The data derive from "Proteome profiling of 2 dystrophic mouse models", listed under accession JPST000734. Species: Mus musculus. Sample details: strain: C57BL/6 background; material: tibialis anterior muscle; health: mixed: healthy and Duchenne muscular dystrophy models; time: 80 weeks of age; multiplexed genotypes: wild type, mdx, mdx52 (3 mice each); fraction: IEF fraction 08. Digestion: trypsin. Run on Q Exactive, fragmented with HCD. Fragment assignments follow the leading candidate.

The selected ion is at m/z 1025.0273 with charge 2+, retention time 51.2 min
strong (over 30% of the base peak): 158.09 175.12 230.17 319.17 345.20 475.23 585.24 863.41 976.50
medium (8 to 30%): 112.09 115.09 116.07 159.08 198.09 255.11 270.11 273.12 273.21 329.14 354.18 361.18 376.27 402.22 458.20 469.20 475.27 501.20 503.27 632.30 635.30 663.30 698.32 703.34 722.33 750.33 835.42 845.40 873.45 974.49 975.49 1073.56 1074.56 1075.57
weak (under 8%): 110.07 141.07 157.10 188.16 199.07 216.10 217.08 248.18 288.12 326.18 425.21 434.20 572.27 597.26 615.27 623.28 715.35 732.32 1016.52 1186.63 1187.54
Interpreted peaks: 112.09 -> imm. R-17 | 141.07 -> internal GT-18 | 158.09 -> y1-17 | 159.08 -> internal GT | 175.12 -> y1 | 199.07 -> internal TD-18 | 217.08 -> internal TD | 230.17 -> cleaved tag | 319.17 -> y3 | 345.20 -> b1 | 402.22 -> b2 | 434.20 -> y4 | 475.27 -> a3 | 503.27 -> b3 | 615.27 -> y6-17 | 632.30 -> y6 | 635.30 -> a4 | 663.30 -> b4 | 703.34 -> y7 | 722.33 -> a5 | 732.32 -> b5-18 | 750.33 -> b5 | 835.42 -> a6 | 845.40 -> b6-18 | 863.41 -> b6 | 873.45 -> y9 | 974.49 -> y10 | 975.49 -> y10+i | 976.50 -> b7 | 1016.52 -> parent-17^2 | 1073.56 -> y11 | 1074.56 -> y11+i | 1075.57 -> b8 | 1186.63 -> y12
Sequences that fit:
- [TMT6plex]-DGTC[Carbamidomethyl]SLLVTGLAPTDSGR	0.99
PTMs: a TMT 6/10/11-plex tag on the N-terminus and carbamidomethylation on C4
Molecular formula: C82[13C]4H146N23[15N]O31S
Theoretical neutral mass: 2048.0411 Da
Cleavages seen: 14 of 17
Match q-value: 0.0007
From protein: Obscurin (Obscn, A2AAJ9)
Residues: 5900-5917
Taxon: Mus musculus